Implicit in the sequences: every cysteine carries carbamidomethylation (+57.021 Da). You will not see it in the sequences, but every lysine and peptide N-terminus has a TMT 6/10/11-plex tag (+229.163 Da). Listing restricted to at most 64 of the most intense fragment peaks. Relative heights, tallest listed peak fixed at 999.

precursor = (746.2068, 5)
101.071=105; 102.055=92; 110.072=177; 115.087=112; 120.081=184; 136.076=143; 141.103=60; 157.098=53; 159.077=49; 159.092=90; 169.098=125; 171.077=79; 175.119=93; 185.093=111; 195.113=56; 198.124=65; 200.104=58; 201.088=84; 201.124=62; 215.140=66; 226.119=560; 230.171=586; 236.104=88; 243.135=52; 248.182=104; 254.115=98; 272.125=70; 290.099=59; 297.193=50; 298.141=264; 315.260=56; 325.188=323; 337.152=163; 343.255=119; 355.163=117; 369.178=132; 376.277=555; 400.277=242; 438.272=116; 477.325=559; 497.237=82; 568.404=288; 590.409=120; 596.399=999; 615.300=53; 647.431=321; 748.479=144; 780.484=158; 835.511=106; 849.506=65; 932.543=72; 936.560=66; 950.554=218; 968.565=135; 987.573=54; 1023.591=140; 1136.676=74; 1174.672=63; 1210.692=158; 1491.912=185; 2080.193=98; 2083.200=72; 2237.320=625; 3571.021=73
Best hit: LGPVPSSTIEPAEAQSASSDLPQVLSTSTGLTK
P(correct): 90%
Mods: only the fixed ones
Calculated monoisotopic mass: 3725.9981 Da
Precursor error: -0.1 ppm
Backbone bonds with an ion: 15 of 32
Neutral mass: 3725.998 Da
Order taken from the database: P3-V4, P5-S6, S7-T8, I9-E10, P11-V24
Fragment matches:
| m/z | ion |
|---|---|
| 596.399 | b4 |
| 230.171 | tag ion |
| 226.119 | int PQ |
| 477.325 | y2 |
| 376.277 | y1 |
| 325.188 | int PQV |
| 647.431 | y4 |
| 568.404 | a4 |
| 298.141 | int EPA |
| 400.277 | b2 |
| 950.554 | b8-H2O |
| 780.484 | b6 |
| 1210.692 | b10 |
| 748.479 | y5 |
| 1023.591 | y8 |
| 968.565 | b8 |
| 369.178 | int PAEA |
| 169.098 | int PA |
| 590.409 | y3 |
| 343.255 | b1 |
| 438.272 | int LPQV |
| 185.093 | int PS |
| 835.511 | y6 |
| 101.071 | immonium Q |
| 254.115 | int PSS-H2O |
| 102.055 | immonium E |
| 201.088 | int AE |
| 497.237 | int PAEAQ |
| 1136.676 | y9 |
| 272.125 | int PSS |
| 215.140 | int TI |
| 936.560 | y7 |
| 198.124 | int PQ-CO |
| 849.506 | b7-H2O |
| 201.124 | int LS |
| 141.103 | int PA-CO |
| 290.099 | int SSD |
| 200.104 | int AQ |
| 315.260 | a1 |
| 615.300 | int PSSTIE |
| 157.098 | int PS-CO |
| 243.135 | int IE |
| 159.077 | int SA |

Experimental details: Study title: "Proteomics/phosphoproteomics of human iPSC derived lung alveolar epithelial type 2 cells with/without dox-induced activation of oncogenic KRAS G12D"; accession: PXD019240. Organism of origin: Homo sapiens. Sample details: strain: iPSC line with NKX2-1 GFP and SFTPC tdTomato reporters; material: iPSC-derived alveolar epithelial type 2 cells; genotype: doxycycline-inducible KRAS G12D in AAVS1; extract: whole proteome; tmt mix: doxycycline vs vehicle. Protein digestion was performed with trypsin. Mass spectrometer: Q Exactive HF-X. These are deconvoluted peaks, so an ion of higher charge, the precursor included, can appear at its 1+ m/z.